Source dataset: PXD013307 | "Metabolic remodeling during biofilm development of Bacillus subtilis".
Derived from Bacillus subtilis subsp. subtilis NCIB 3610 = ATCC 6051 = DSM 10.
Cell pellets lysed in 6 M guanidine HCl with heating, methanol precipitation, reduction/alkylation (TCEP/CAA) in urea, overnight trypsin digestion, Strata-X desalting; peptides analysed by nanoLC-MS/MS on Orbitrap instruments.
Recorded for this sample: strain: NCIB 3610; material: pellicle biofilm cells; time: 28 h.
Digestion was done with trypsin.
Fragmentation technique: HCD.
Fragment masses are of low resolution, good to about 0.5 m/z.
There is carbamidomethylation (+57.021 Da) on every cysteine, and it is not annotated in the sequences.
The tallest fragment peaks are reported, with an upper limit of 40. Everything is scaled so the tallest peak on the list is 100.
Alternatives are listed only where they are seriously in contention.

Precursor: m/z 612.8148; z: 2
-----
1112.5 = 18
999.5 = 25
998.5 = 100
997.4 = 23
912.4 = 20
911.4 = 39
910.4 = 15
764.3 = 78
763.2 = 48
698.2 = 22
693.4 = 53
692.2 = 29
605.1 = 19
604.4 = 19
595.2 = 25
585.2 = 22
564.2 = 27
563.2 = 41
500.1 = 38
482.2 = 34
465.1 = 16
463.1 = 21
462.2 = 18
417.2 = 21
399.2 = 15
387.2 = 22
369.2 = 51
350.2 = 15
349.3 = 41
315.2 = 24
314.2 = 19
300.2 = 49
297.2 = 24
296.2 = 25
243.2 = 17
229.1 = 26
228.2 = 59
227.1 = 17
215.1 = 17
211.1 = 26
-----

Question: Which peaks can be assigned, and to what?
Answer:
228.2	b2
763.2	y7 or b7
563.2	y5
349.3	y3
692.2	y6
211.1	b2-NH3
315.2	b3
997.4	y9
462.2	y4 or b4
910.4	y8

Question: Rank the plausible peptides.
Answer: LNSFAETLSSR (almost certain, 99%)

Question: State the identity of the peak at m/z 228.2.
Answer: The peak at m/z 228.2 is b2: the first 2 residues (LN), charge 1+.

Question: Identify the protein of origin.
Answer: Uncharacterized protein (zpcQ, S5DTN8), residues 328 to 338.